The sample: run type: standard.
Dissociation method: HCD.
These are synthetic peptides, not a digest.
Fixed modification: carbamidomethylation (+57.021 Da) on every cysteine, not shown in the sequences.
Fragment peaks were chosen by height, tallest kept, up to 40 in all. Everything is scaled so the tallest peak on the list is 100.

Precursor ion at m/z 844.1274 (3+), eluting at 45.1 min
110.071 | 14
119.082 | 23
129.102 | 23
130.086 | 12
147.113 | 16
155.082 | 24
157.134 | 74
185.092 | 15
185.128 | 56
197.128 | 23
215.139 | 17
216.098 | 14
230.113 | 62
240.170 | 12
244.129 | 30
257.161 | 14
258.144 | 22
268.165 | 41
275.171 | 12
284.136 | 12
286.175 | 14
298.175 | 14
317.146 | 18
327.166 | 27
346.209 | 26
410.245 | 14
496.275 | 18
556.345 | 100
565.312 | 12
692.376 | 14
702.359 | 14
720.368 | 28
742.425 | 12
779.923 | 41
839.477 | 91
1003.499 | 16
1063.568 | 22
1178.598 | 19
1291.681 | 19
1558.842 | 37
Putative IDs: {"AITQSGVITTPGIIDSHPWPLAQK": "confident, 99%"}
PTMs: none | Calculated mass: 2529.3591 Da | Precursor error: +0.5 ppm | Precursor neutral mass: 2529.360 Da
Peak annotations:
110.071 → Imm-H
129.102 → y1-H2O
130.086 → y1-NH3
147.113 → y1
155.082 → internal PG
157.134 → a2
185.128 → b2
197.128 → internal IT-H2O
215.139 → internal IT
216.098 → internal QS
230.113 → internal TQ
244.129 → internal SGV
257.161 → y2-H2O
258.144 → y2-NH3
268.165 → b3-H2O
275.171 → y2
286.175 → b3
317.146 → internal TQS
346.209 → y3
496.275 → internal PGIID
556.345 → y5
565.312 → internal PWPLA
742.425 → y6
779.923 → y14²⁺
839.477 → y7
1063.568 → y9
1178.598 → y10
1291.681 → y11
1558.842 → y14